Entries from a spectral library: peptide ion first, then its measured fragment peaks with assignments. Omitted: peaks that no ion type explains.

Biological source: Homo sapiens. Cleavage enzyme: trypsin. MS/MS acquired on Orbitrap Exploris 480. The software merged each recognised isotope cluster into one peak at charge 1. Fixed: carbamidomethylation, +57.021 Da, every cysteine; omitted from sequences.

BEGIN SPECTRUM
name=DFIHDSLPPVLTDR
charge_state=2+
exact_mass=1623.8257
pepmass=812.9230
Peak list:
1249.651 65 = y11
1112.595 57 = y10
997.571 34 = y9
828.388 20 = b7
810.382 23 = b7-H2O
797.453 100 = y7
715.298 10 = b6
700.394 6 = y6
628.271 14 = b5
548.292 7 = y10-NH3++
513.247 12 = b4
485.249 9 = a4
263.102 10 = b2
175.119 18 = y1
120.081 24 = imm F
110.072 24 = imm H
END SPECTRUM
Chance of being right: 99%